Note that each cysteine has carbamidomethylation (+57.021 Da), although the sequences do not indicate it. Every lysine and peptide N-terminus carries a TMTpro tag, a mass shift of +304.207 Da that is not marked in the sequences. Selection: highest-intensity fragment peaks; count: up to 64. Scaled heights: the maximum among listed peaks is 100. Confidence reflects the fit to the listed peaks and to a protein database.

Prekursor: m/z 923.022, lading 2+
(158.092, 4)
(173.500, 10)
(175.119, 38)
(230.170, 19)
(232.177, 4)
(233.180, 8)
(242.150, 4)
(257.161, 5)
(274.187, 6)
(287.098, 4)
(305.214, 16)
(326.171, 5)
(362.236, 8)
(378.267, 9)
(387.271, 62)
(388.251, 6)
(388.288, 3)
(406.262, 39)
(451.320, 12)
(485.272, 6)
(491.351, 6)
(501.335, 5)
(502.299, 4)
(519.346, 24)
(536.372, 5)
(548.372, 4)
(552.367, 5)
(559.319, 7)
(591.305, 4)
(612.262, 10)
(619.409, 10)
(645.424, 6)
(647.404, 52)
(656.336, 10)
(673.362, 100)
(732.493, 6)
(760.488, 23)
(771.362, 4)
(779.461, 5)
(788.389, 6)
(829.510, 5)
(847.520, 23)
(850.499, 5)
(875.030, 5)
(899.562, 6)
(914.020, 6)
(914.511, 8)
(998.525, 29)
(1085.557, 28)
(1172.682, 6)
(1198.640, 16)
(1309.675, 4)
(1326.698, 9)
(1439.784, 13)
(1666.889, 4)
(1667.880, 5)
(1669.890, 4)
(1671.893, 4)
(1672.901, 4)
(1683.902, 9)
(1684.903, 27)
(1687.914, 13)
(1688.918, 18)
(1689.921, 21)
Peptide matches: {"TLQISPLDNGDLVR": "near certain"}
Modifications: only the fixed ones
Theoretical neutral mass: 1844.0328 Da
Explained intensity: 74%
Cleavages seen: 12 of 13
Order taken from the database: P6-L7
Peak labels: y1 at 175.119, y2 at 274.187, y3 at 387.271, y4 at 502.299, y5 at 559.319, y6 at 673.362, y7 at 788.389, y9 at 998.525, y10 at 1085.557, y11 at 1198.640, y12 at 1326.698, y13 at 1439.784, b1 at 406.262, b2 at 519.346, b3 at 647.404, b4 at 760.488, b5 at 847.520, b8 at 1172.682, y1-NH3 at 158.092, y2-NH3 at 257.161, y4-NH3 at 485.272, y6-NH3 at 656.336, y7-NH3 at 771.362, y11-NH3^2 at 591.305, y12-NH3 at 1309.675, b2-H2O at 501.335, b5-H2O at 829.510, a1 at 378.267, a2 at 491.351, a3 at 619.409, a4 at 732.493, parent-H2O^2 at 914.020, parent-NH3^2 at 914.511, LQ internal at 242.150, DNG internal at 287.098, PLD internal at 326.171, PLDNGD internal at 612.262, whole tag at 305.214

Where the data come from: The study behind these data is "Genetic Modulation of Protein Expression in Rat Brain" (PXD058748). The material is from Rattus norvegicus. Experimental condition: material: whole brain. Digest: trypsin. The spectra come from Orbitrap Fusion, and fragmentation was by HCD.